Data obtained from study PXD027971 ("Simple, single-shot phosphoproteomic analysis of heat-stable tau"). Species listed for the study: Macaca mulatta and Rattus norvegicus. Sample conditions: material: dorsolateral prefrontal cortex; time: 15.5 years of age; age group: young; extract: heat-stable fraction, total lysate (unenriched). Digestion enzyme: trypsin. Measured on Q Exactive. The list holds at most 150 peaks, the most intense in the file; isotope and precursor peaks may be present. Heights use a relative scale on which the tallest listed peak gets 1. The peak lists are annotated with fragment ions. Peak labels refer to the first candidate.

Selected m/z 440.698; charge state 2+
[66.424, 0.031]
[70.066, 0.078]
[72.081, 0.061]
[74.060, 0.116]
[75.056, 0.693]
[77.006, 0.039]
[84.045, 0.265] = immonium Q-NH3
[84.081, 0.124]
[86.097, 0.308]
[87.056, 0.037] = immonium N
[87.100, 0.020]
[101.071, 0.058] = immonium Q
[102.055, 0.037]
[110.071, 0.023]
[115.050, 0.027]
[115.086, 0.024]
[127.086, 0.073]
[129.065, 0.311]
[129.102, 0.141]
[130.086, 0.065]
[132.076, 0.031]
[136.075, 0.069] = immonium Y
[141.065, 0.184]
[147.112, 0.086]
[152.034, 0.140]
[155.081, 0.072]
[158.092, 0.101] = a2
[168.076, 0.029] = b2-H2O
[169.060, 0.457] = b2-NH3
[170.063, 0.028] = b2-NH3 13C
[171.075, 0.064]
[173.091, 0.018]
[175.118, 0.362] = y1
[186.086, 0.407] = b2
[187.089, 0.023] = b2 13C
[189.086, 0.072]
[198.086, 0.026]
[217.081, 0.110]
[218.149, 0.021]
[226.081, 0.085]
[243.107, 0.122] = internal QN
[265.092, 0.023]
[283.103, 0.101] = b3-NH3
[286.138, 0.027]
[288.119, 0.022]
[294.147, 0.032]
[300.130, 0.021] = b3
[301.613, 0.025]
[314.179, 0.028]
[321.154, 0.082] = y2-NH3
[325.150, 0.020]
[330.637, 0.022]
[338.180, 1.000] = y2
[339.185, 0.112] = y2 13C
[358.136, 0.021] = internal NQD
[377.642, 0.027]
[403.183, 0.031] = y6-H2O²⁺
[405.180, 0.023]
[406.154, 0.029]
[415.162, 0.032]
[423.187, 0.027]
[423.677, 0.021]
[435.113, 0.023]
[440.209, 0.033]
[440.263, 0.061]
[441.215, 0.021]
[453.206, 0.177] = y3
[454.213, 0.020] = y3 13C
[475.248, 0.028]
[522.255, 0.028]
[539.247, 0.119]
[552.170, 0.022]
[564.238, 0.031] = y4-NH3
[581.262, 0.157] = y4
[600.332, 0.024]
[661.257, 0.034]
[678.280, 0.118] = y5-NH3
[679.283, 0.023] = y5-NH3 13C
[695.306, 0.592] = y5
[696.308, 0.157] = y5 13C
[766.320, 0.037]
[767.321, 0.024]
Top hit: GQNQDYR
How sure: confident, 99%
Not ruled out: none close
Elemental formula: C35H53N13O14 | Calculated mass: 879.3835 Da | Share of listed intensity explained: 54% | Bonds covered: 5 of 6